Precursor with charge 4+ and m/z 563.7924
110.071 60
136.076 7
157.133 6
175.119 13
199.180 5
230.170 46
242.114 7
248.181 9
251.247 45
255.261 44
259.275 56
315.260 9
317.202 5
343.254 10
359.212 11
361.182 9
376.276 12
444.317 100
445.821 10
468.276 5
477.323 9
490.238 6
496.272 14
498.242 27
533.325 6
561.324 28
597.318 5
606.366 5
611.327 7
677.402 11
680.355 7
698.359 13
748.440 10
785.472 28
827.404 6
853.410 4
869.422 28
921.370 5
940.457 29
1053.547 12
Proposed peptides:
1) [+229.1629]-EHTTESTALLAGNSIHADR, probability 0.99
Mods: a TMT 6/10/11-plex tag on the N-terminus; Matched intensity: 38%; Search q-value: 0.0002; Protein match: Oligoribonuclease (MGAL_10B022539, A0A8B6H775); Taxon: Mytilus galloprovincialis; Neutral mass: 2251.140 Da
Fragment ions: imm. H = 110.071 | y1 = 175.119 | tag ion = 230.170 | b1 = 359.212 | y3 = 361.182 | a2 = 468.276 | b2 = 496.272 | y4 = 498.242 | b3 = 597.318 | y5 = 611.327 | b4-H2O = 680.355 | b5 = 827.404 | y8 = 869.422 | y9 = 940.457 | y10 = 1053.547

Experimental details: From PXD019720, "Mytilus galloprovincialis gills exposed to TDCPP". Sample species: Mytilus galloprovincialis. Recorded for this sample: run type: fraction series; material: gills; mixed conditions: control, solvent control (acetone) and TDCPP 10 µg/L at 7 and 28 days; extract: high pH reversed-phase peptide fraction; fraction: fraction 7. Proteolysis: trypsin. Recorded on LTQ Orbitrap Elite.